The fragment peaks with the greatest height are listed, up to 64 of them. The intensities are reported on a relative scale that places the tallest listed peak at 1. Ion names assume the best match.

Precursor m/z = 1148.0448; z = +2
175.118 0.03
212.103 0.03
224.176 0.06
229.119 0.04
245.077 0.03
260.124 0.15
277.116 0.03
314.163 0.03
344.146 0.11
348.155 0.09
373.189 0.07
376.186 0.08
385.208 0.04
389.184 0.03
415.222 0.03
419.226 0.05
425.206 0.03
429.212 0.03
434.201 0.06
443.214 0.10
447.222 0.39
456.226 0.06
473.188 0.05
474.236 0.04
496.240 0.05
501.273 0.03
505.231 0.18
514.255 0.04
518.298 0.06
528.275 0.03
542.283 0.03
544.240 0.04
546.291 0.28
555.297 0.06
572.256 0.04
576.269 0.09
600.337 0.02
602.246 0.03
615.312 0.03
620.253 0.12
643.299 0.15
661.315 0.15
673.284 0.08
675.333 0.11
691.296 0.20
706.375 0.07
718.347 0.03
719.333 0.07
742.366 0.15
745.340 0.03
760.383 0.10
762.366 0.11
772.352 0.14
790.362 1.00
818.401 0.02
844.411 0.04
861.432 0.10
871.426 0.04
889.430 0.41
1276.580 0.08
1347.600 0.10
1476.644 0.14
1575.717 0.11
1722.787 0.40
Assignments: y1+ at 175.118 | y4+ at 434.201 | y5+ at 505.231 | y7+ at 718.347 | y12+ at 1276.580 | y13+ at 1347.600 | y14+ at 1476.644 | y15+ at 1575.717 | y16+ at 1722.787 | b3+ at 373.189 | b4+ at 474.236 | y8-NH3+ at 772.352 | b4-H2O+ at 456.226 | b5-H2O+ at 555.297 | internal FVE at 376.186 | internal FVEA at 447.222
Possible peptides:
#1 MLQTVFVEANMQNANVAGSDR, 99%
Molecular formula: C95H155N29O33S2
Theoretical neutral mass: 2294.0784 Da
Precursor mass error: -1.4 ppm
Matched intensity: 30%
Backbone bonds with an ion: 11 of 20
From protein: Pentapeptide repeat protein (NVIE_002630, A0A060HCK2)
Location: 151-171
Measured neutral mass: 2294.075 Da

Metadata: Sample: Nitrososphaera viennensis EN76. Conditions of this sample: strain: EN76; material: cells; treatment: copper limitation (TETA chelator); time: 13 days; extract: TRIzol protein extract. Digestion of the proteins employed trypsin. Instrument of acquisition: Q Exactive Plus. The software merged each recognised isotope cluster into one peak at charge 1.